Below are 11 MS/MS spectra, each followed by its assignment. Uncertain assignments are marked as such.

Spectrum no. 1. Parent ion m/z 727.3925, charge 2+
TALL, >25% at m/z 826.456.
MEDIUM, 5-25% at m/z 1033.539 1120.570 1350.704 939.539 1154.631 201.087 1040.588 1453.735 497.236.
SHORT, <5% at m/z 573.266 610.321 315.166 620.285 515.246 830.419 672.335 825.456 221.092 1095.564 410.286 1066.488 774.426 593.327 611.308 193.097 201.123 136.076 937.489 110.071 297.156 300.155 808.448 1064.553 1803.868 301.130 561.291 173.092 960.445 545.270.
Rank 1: AEVNTIPGFDGVVK[Label:13C(6)15N(2)]
Conf.: highly likely, 90%
Molecular formula: C59[13C]6H104N14[15N]2O21 | Calculated mass: 1452.7704 Da | Residues whose order the peaks leave open: A1-E2, P7-D10, G11-K14
Ions assigned: 173.092 [a2] | 201.087 [b2] | 297.156 [int VNT-H2O] | 300.155 [b3] | 315.166 [int VNT] | 410.286 [y4] | 497.236 [b5-H2O] | 515.246 [b5] | 573.266 [int PGFDGV] | 610.321 [b6-H2O] | 611.308 [b6-NH3] | 808.448 [y8-H2O] | 826.456 [y8] | 939.539 [y9] | 1040.588 [y10] | 1154.631 [y11]

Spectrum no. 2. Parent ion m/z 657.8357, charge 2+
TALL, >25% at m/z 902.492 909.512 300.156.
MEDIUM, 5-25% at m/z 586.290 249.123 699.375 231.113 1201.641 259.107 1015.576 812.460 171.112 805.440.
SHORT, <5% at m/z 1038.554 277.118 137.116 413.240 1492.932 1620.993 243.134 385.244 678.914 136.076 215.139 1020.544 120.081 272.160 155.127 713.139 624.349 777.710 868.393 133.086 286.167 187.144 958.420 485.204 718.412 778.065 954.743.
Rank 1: EFEPLLNWMK[Label:13C(6)15N(2)]
Conf.: almost certain, 99%
Molecular formula: C56[13C]6H91N11[15N]2O16S | Calculated mass: 1313.6569 Da | Residues whose order the peaks leave open: E1-F2, N7-W8
Ions assigned: 120.081 [imm F] | 137.116 [y1-H2O] | 155.127 [y1] | 249.123 [a2] | 259.107 [b2-H2O] | 277.118 [b2] | 286.167 [y2] | 485.204 [b4-H2O] | 586.290 [y4] | 624.349 [int PLLNW] | 699.375 [y5] | 812.460 [y6] | 909.512 [y7] | 1020.544 [y8-H2O] | 1038.554 [y8]

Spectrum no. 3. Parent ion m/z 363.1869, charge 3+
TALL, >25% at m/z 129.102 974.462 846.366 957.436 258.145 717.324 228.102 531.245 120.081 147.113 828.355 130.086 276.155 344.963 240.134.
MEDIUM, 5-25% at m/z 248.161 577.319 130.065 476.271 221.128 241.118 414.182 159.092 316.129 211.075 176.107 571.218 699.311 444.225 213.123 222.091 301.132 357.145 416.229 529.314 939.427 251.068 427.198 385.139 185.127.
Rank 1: KELIDYLR + a calcium ion in place of two protons (+37.947 Da) (site open)
Conf.: about even, 40%
Ions assigned: 240.134 [b2-H2O] | 241.118 [b2-NH3] | 258.145 [b2] | 699.311 [y5-H2O] | 717.324 [y5]

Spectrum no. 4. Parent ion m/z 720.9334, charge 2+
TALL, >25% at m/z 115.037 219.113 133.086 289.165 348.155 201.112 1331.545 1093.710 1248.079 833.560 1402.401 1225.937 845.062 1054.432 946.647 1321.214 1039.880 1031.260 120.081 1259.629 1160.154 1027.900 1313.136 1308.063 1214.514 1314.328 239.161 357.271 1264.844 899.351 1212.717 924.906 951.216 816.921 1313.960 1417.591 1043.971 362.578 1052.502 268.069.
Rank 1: FAEFLLPLLIEK[Label:13C(6)15N(2)]
Conf.: more likely than not, 70%
Ions assigned: 120.081 [imm F] | 219.113 [b2] | 348.155 [b3] | 833.560 [y7] | 946.647 [y8] | 1093.710 [y9]

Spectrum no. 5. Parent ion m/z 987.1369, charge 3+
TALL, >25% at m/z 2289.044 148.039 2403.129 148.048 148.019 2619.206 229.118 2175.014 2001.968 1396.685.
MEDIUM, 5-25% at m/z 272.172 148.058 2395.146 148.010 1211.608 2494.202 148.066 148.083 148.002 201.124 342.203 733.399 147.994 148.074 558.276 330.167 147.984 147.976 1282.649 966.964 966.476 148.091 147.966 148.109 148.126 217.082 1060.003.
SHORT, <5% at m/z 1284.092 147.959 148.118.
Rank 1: VELSEIN[Deamidated]GDAGSNYINASYIDGFKEPR
Conf.: more likely than not, 65%
Alternatives: VELSEINGDAGSN[Deamidated]YINASYIDGFKEPR (less likely, 20%)
Ions assigned, assuming the first: 201.124 [a2] | 229.118 [b2] | 272.172 [y2] | 330.167 [int ELS] | 342.203 [b3] | 558.276 [b5] | 733.399 [y6] | 1211.608 [y10] | 1282.649 [y11] | 1396.685 [y12] | 2001.968 [y18] | 2289.044 [y21]

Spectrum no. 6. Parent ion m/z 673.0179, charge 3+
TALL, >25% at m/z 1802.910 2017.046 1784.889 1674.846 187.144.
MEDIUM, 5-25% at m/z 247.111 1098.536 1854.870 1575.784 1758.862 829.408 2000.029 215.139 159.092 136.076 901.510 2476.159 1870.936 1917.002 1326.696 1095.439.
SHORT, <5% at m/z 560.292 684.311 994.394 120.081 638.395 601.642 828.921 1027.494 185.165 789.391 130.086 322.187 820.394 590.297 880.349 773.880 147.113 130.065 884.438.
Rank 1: no confident match

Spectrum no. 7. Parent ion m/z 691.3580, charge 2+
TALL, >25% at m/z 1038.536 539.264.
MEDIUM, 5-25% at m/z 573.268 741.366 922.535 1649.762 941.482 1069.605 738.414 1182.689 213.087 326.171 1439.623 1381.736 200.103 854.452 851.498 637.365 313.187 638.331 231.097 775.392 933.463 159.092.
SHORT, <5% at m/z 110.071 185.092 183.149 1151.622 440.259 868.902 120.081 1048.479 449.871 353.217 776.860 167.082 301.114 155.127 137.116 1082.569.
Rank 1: ETLPSIWDSPTK[Label:13C(6)15N(2)]
Conf.: almost certain, 99%
Molecular formula: C56[13C]6H96N12[15N]2O21 | Calculated mass: 1380.7016 Da | Residues whose order the peaks leave open: E1-T2, W7-D8, S9-T11
Ions assigned: 137.116 [y1-H2O] | 155.127 [y1] | 159.092 [imm W] | 167.082 [int PS-H2O] | 185.092 [int PS] | 213.087 [b2-H2O] | 231.097 [b2] | 326.171 [b3-H2O] | 440.259 [y4] | 741.366 [y6] | 854.452 [y7] | 941.482 [y8] | 1038.536 [y9] | 1151.622 [y10]

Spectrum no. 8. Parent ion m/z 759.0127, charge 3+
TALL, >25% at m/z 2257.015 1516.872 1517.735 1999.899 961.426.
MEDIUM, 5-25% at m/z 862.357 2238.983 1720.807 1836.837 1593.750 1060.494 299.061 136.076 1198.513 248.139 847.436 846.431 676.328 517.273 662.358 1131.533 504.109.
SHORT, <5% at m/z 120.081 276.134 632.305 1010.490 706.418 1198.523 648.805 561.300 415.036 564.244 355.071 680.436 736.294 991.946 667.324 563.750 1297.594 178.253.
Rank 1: QFYDQALQQAVVDDDANNAK with a sodium ion in place of a proton (+21.982 Da) (unlocalised)
Conf.: about even, 40%
Ions assigned: 120.081 [imm F] | 136.076 [imm Y] | 248.139 [a2] | 276.134 [b2] | 517.273 [y5] | 632.305 [y6] | 862.357 [y8] | 961.426 [y9] | 991.946 [y18-NH3++] | 1060.494 [y10] | 1131.533 [y11] | 1198.513 [b10-NH3] | 1297.594 [b11-NH3] | 1836.837 [y17] | 1999.899 [y18]

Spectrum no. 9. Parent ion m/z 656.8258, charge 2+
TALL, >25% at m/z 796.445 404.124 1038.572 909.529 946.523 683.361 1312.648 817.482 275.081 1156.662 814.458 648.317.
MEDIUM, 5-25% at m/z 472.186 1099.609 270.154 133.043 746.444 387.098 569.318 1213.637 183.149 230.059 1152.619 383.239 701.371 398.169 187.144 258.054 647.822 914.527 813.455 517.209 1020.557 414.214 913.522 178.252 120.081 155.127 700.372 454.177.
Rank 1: C[Carbamidomethyl]NEIINWLDK[Label:13C(6)15N(2)]
Conf.: almost certain, 99%
Molecular formula: C51[13C]6H89N13[15N]2O18S | Calculated mass: 1311.6373 Da | Residues whose order the peaks leave open: none
Ions assigned: 133.043 [a1] | 155.127 [y1] | 258.054 [b2-NH3] | 270.154 [y2] | 275.081 [b2] | 383.239 [y3] | 387.098 [b3-NH3] | 404.124 [b3] | 414.214 [int INW] | 517.209 [b4] | 569.318 [y4] | 647.822 [parent-H2O++] | 648.317 [parent-NH3++] | 683.361 [y5] | 796.445 [y6] | 909.529 [y7] | 1020.557 [y8-H2O] | 1038.572 [y8] | 1152.619 [y9] | 1312.648 [parent]

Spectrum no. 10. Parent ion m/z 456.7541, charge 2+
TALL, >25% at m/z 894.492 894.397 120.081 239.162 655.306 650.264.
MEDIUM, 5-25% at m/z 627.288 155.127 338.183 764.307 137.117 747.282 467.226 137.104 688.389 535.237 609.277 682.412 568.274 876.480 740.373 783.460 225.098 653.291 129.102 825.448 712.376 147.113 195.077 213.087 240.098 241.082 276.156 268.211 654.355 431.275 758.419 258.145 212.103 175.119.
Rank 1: ETDK[Label:13C(6)15N(2)]YIK[Label:13C(6)15N(2)]
Conf.: highly likely, 90%
Molecular formula: C28[13C]12H65N5[15N]4O14 | Calculated mass: 911.4935 Da | Residues whose order the peaks leave open: D3-K4
Ions assigned: 137.117 [y1-H2O] | 155.127 [y1] | 213.087 [b2-H2O] | 268.211 [y2] | 431.275 [y3] | 627.288 [b5-H2O] | 682.412 [y5] | 740.373 [b6-H2O] | 783.460 [y6]

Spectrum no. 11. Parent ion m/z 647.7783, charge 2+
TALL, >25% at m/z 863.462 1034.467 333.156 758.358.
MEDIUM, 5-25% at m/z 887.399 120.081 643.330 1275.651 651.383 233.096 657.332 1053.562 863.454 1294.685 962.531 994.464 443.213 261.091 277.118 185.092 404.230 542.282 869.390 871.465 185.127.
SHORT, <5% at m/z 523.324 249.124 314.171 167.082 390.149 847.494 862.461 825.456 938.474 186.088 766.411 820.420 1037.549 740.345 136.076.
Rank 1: EMFEDTVEER[Label:13C(6)15N(4)]
Conf.: almost certain, 99%
Molecular formula: C47[13C]6H81N9[15N]4O22S | Calculated mass: 1293.5423 Da | Residues whose order the peaks leave open: E1-M2
Ions assigned: 120.081 [imm F] | 185.127 [y1] | 233.096 [a2] | 261.091 [b2] | 314.171 [y2] | 390.149 [b3-H2O] | 443.213 [y3] | 542.282 [y4] | 643.330 [y5] | 740.345 [y6-H2O] | 758.358 [y6] | 869.390 [y7-H2O] | 887.399 [y7] | 1034.467 [y8]

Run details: The biological source of the sample is Homo sapiens. The study identifies proteins that interact with PD-1 in Jurkat T cells expressing Twin-Strep-tagged PD-1 after contact with SILAC heavy-labelled Raji B cells, expressing or lacking PD-L1, that present the superantigen SEE. Cells were analysed before stimulation and after 2 min of stimulation, in three independent replicates. Jurkat-PD-1-OST cells mixed with SILAC heavy (Lys8/Arg10) Raji cells plus SEE, lysed in n-dodecyl-β-maltoside, Strep-Tactin affinity purification, trypsin digestion; Orbitrap Fusion Lumos HCD data-dependent acquisition. The protease here was trypsin. Tandem mass spectra were obtained on Orbitrap Fusion Lumos. The peak lists were processed by MaxQuant, which moves fragments of known charge to their 1+ m/z.